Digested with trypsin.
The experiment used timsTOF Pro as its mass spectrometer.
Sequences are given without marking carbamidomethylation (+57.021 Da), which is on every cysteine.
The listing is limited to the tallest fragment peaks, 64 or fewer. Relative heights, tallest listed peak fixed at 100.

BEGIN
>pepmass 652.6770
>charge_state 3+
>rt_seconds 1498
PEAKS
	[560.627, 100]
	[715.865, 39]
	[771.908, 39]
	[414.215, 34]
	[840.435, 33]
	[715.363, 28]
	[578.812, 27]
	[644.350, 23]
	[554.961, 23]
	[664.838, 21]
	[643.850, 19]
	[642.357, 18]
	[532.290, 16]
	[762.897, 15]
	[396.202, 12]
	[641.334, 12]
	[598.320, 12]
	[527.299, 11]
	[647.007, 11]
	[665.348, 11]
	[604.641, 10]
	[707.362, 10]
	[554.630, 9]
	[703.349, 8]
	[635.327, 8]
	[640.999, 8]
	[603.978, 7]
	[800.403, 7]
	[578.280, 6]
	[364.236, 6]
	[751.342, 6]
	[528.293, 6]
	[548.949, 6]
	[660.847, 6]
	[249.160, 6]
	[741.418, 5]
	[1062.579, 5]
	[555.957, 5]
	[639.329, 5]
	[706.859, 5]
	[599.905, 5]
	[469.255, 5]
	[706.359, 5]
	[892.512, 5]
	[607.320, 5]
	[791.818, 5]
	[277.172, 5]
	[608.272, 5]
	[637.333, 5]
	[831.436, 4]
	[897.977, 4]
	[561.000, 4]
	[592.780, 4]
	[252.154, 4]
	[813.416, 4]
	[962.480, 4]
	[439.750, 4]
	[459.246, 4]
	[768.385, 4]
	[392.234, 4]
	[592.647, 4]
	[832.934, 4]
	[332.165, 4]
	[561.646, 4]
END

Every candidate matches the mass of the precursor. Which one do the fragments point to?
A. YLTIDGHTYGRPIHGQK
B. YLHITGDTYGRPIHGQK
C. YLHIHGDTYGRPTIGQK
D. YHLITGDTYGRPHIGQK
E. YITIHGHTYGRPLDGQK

B = YLHITGDTYGRPIHGQK.

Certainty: 99%
Annotated peaks:
469.26 → y4
892.51 → y8
528.29 → y9²⁺
578.81 → y10²⁺
664.84 → y12²⁺
715.36 → y13²⁺
771.91 → y14²⁺
840.44 → y15²⁺
560.63 → y15³⁺
598.32 → y16³⁺
414.22 → b3
527.30 → b4
800.40 → b7
639.33 → b11²⁺
706.36 → y13-H2O²⁺
706.86 → y13-NH3²⁺
762.90 → y14-H2O²⁺
831.44 → y15-H2O²⁺
396.20 → b3-H2O
249.16 → a2
647.01 → precursor-NH3³⁺
364.24 → int(LHI)
715.87 → y13²⁺ M+1